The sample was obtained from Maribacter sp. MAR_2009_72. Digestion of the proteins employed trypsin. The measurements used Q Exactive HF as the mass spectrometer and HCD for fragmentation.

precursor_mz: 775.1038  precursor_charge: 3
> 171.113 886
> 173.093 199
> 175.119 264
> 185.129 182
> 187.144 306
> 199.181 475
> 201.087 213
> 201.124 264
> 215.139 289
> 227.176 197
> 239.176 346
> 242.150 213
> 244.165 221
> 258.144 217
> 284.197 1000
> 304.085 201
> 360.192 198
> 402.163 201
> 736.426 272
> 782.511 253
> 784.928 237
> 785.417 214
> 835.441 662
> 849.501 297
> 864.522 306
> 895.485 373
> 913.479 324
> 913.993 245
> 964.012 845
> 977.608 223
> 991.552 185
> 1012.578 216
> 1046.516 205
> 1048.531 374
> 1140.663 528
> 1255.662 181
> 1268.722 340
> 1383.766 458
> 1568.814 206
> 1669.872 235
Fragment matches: 284.20 [b(3)], 171.11 [b(2)], 964.01 [y(18)^2], 835.44 [y(15)^2], 1140.66 [y(9)], 199.18 [internal LI-28], 1383.77 [y(12)], 1268.72 [y(11)], 913.48 [y(17)^2], 187.14 [internal IT-28], 864.52 [y(7)], 215.14 [internal IT], 201.12 [internal VT], 784.93 [y(14)^2], 1669.87 [y(15)], 977.61 [y(8)], 258.14 [internal TGV], 1568.81 [y(14)], 402.16 [internal TGQD], 227.18 [internal LI], 185.13 [internal AL]
Proposed sequence: VALITGVTGQDGAYLSEFLLKK
Estimated confidence: 0.99
Modified residues: none; Mass error: +2.6 ppm; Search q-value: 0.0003; Protein: GDP-mannose 4,6-dehydratase (gmd, A0A1H4MB17); Protein positions: 3-24; Residues whose order the peaks leave open: V1-A2, G6-V7, G9-Q10, G12-A13, S16-K22